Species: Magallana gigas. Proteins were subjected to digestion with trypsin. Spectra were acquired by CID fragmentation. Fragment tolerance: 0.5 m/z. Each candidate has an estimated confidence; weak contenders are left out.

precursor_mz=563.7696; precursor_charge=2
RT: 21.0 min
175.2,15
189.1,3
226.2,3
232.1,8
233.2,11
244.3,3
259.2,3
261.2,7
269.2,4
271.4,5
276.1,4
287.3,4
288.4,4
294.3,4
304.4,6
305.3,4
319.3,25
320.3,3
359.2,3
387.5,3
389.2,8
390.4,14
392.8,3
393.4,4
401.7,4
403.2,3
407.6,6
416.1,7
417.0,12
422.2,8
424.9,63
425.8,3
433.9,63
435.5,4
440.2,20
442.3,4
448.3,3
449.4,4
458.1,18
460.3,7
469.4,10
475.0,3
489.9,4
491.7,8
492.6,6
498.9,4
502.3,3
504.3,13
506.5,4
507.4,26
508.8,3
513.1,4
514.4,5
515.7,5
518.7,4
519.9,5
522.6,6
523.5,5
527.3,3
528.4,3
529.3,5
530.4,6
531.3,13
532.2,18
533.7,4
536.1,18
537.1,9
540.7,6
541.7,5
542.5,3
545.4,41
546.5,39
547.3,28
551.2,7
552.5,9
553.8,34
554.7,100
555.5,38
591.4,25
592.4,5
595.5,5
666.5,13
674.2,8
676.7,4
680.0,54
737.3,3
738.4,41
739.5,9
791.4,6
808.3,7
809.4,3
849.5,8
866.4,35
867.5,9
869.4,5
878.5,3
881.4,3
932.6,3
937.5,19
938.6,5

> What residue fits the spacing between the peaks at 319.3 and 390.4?
The difference is 71.1, which corresponds to alanine (A), residue mass 71.0.

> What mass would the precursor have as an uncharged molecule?
1125.525 Da. Working: subtract the proton mass 1.00728 from the m/z, then multiply by 2.

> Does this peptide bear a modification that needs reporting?
Yes, specifically oxidation on M4.

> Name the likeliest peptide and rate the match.
LFQM(+15.99)SNASGR (confidence 0.99)

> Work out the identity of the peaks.
ion	m/z
y1 +R	175.2
y3 +SG	319.3
y4 +A	390.4
y5 +N	504.3
y6 +S	591.4
y7 +M(+15.99)	738.4
y8 +Q	866.4
y8^2+	433.9
y9^2+ +F	507.4
b2 +LF	261.2
b7	808.3
y8-NH3	849.5
y8-H2O^2+	424.9
b7-NH3	791.4
b8-NH3	878.5
a2	233.2
p-H2O^2+	554.7
y6 isotope	592.4
y7 isotope	739.5
b7 isotope	809.4
y8 isotope	867.5

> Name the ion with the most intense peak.
It is p-H2O^2+ at m/z 554.7: the whole peptide after loss of water.

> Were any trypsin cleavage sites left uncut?
Missed cleavages: none.

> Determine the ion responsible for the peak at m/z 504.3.
m/z 504.3 is identified as y5, representing the last 5 residues (NASGR), charge 1+.